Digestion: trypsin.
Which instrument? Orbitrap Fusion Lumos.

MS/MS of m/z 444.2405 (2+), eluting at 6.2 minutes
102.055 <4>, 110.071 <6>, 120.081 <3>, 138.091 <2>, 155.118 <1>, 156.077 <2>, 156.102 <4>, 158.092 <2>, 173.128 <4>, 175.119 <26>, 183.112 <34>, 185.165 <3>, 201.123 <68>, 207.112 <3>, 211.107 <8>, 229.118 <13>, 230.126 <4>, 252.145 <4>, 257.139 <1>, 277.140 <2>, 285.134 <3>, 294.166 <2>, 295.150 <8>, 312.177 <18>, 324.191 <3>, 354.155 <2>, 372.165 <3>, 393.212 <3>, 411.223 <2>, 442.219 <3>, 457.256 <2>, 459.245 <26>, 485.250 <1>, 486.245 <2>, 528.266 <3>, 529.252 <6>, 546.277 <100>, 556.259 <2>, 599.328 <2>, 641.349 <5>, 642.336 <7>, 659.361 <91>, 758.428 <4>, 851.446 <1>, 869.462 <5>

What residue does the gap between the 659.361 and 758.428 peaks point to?
It works out to 99.067, which fits valine (V) (residue mass 99.068).

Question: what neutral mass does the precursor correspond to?
886.466 Da [(m/z − 1.00728) × 2].

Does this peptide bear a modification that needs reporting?
No, nothing to report.

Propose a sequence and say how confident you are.
EVLSFHR
Probability correct: 0.99

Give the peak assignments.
{"175.12": "y1 +R", "312.18": "y2 +H", "459.25": "y3 +F", "546.28": "y4 +S", "659.36": "y5 +L", "758.43": "y6 +V", "229.12": "b2 +EV", "158.09": "y1-NH3", "294.17": "y2-H2O", "295.15": "y2-NH3", "442.22": "y3-NH3", "528.27": "y4-H2O", "529.25": "y4-NH3", "641.35": "y5-H2O", "642.34": "y5-NH3", "211.11": "b2-H2O", "324.19": "b3-H2O", "411.22": "b4-H2O", "102.06": "a1", "201.12": "a2", "257.14": "int(FH-CO)", "285.13": "int(FH)", "354.16": "int(SFH-H2O)", "372.17": "int(SFH)", "485.25": "int(LSFH)", "110.07": "H immonium", "120.08": "F immonium"}

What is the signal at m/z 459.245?
m/z: 459.245 | Ion: y3 | Description: the last 3 residues (FHR), charge 1+

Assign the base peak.
The ion at m/z 546.277 is y4, corresponding to the last 4 residues (SFHR), charge 1+.

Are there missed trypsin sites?
Zero missed sites.

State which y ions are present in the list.
y1, y2, y3, y4, y5 and y6.